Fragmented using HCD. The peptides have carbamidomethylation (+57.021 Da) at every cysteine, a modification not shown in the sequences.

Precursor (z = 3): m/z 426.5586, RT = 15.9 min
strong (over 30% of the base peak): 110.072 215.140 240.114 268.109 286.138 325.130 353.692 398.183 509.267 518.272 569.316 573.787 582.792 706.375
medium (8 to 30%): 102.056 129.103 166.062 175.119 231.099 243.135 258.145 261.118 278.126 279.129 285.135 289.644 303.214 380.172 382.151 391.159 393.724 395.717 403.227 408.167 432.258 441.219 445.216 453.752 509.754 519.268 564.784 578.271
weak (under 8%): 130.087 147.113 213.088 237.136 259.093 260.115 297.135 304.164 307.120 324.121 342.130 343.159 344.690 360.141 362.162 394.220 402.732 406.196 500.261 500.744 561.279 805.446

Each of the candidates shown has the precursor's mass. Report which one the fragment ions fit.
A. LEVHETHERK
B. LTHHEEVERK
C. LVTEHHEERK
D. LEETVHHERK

D; LEETVHHERK.

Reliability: 99%
Peak labels: 102.056: imm E | 110.072: imm H | 129.103: y1-H2O | 130.087: y1-NH3 | 147.113: y1 | 213.088: internal ET-H2O | 215.140: a2 | 231.099: internal ET | 237.136: internal VH | 243.135: b2 | 259.093: internal EE | 303.214: y2 | 342.130: internal EET-H2O | 344.690: y5-H2O^2 | 353.692: y5^2 | 360.141: internal EET | 394.220: y6-H2O^2 | 403.227: y6^2 | 432.258: y3 | 453.752: y7^2 | 509.267: y8-H2O^2 | 509.754: y8-NH3^2 | 518.272: y8^2 | 569.316: y4 | 573.787: y9-H2O^2 | 582.792: y9^2 | 706.375: y5 | 805.446: y6